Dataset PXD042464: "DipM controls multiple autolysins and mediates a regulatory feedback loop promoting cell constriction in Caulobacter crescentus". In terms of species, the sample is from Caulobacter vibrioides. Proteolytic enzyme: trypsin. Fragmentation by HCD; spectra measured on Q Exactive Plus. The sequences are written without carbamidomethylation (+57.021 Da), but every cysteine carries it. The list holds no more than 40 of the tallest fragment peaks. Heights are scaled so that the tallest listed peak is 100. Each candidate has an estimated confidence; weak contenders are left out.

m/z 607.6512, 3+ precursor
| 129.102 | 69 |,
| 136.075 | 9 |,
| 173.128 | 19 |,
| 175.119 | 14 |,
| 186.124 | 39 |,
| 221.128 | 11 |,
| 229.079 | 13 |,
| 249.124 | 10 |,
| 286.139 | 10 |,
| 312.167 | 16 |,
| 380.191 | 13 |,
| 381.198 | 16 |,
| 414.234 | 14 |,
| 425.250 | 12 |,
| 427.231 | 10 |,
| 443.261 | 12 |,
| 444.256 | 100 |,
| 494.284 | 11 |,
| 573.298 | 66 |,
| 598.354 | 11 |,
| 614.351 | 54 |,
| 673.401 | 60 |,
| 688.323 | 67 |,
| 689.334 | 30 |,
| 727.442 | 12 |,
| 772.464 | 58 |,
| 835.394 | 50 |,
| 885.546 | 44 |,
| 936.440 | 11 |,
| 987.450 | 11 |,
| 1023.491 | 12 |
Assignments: y4 444.26, y6 688.32, y5 573.30, b6 614.35, y7 835.39, int(KG) 186.12, a2 173.13, int(VKGE) 414.23, y1 175.12, b9 2+ 443.26, y9 1023.49, b7 727.44, y8 936.44, int(TF-CO) 221.13, int(TF) 249.12, y4-NH3 427.23, int(GEV) 286.14
Top hit: TVKGEVIASTFDEPATR
ID confidence: high, 99%
PTMs: none | Chemical formula: C79H129N21O28 | Share of listed intensity explained: 58% | Bonds covered: 9 of 16 | Protein: Transcription termination factor Rho (rho, A0A0H3CG88) | Residues: 281-297 | Species: Caulobacter vibrioides | Neutral mass: 1819.932 Da | Residues whose order the peaks leave open: T1-V6, P14-T16